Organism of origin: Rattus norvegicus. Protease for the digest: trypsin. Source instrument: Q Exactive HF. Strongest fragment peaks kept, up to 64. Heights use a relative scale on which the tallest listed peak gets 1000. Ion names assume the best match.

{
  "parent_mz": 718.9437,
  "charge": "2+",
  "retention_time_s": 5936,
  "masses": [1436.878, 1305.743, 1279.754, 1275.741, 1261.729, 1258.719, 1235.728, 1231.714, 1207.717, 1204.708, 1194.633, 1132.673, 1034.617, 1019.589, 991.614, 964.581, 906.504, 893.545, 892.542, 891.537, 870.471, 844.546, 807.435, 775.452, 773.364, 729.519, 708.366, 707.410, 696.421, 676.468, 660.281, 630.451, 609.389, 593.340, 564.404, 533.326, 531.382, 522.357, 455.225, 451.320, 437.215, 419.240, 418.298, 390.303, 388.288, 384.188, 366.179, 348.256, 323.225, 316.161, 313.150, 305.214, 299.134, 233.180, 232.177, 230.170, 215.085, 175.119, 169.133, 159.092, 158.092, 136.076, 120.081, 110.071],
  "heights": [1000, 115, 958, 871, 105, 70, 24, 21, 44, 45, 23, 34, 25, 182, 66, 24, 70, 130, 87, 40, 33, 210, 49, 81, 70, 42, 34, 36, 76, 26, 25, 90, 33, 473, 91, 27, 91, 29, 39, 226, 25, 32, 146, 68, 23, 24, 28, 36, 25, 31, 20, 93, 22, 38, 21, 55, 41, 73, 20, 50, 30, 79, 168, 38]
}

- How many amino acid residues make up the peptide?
  Residue count: 10.

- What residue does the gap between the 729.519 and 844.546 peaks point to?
  Difference 115.027, in line with aspartate (D) (residue mass 115.027).

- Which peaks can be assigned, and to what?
  175.119 is y1, 593.340 is y5, 708.366 is y6, 807.435 is y7, 906.504 is y8, 1019.589 is y9, 418.298 is b1, 531.382 is b2, 630.451 is b3, 729.519 is b4, 844.546 is b5, 991.614 is b6, 158.092 is y1-NH3, 316.161 is y3-NH3, 390.303 is a1, 1436.878 is parent, 120.081 is imm. F, 305.214 is intact tag

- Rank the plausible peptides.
  (tmtpro)-ILVVDFLTGR
Match confidence: 99%
Next best: none